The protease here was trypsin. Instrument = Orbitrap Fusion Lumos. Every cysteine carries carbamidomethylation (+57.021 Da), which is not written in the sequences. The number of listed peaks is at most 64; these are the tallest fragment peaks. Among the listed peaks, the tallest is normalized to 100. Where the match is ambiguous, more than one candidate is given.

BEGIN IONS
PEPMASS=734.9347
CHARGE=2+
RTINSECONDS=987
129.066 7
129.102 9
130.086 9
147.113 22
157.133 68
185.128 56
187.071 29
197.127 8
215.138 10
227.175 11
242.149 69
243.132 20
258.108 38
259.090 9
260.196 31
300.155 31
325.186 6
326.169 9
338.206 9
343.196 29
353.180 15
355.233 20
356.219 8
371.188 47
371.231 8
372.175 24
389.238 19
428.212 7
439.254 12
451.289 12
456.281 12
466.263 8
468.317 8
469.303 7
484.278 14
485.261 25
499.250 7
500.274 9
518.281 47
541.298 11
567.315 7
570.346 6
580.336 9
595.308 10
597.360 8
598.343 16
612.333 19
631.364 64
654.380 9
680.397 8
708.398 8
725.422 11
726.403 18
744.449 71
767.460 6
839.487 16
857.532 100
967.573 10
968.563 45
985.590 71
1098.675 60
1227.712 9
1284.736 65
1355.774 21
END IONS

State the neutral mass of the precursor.
Neutral mass: 1467.855 Da; formula: (m/z − 1.00728) × 2.

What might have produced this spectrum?
1. LAGELQLLLEEIK (99%)

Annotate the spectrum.
129.066: AG internal
129.102: y1-H2O
130.086: y1-NH3
147.113: y1
157.133: a2
185.128: b2
187.071: GE internal
215.138: EL-CO internal
227.175: LL internal
242.149: b3
243.132: EL internal
258.108: AGE internal
259.090: EE internal
260.196: y2
300.155: GEL internal
338.206: LLE-H2O internal
343.196: a4
353.180: b4-H2O
355.233: LQL internal
356.219: LLE internal
371.188: b4
371.231: y3-H2O
372.175: LEE internal
389.238: y3
428.212: GELQ internal
456.281: a5
466.263: b5-H2O
468.317: LQLL internal
469.303: LLLE internal
484.278: b5
485.261: LLEE internal
500.274: y4-H2O
518.281: y4
595.308: b6-NH3
612.333: b6
631.364: y5
725.422: b7
744.449: y6
857.532: y7
967.573: y8-H2O
968.563: y8-NH3
985.590: y8
1098.675: y9
1227.712: y10
1284.736: y11
1355.774: y12

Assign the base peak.
Ion: y7. m/z: 857.532. Corresponds to the last 7 residues (LLLEEIK), charge 1+.

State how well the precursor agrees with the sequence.
The expected m/z is 734.9347, making the error 0.0 ppm.

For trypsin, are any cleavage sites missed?
No.

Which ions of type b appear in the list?
b2, b3, b4, b5, b6 and b7.